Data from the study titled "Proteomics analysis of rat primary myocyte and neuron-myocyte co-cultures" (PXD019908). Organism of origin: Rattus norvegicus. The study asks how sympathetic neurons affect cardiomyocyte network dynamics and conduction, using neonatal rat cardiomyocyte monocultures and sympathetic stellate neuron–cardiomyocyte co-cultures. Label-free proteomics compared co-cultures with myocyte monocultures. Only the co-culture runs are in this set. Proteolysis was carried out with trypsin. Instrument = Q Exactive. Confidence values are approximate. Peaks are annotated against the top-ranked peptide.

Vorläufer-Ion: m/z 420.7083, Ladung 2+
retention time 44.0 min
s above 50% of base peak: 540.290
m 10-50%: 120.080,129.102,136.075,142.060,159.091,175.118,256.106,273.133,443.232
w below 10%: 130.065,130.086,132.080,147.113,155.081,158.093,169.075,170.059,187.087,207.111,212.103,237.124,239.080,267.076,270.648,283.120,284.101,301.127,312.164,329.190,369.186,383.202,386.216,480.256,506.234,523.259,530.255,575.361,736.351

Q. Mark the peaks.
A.
y1	175.118
y3	329.190
y4	386.216
y5	443.232
y6	540.290
y6²⁺	270.648
b2	301.127
y1-NH3	158.093
y3-NH3	312.164
y4-NH3	369.186
y6-NH3	523.259
b2-H2O	283.120
b2-NH3	284.101
a2	273.133
PG internal	155.081
PGG internal	212.103
W immonium	159.091

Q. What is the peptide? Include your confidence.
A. NWPGGPGR
Assignment confidence: 0.99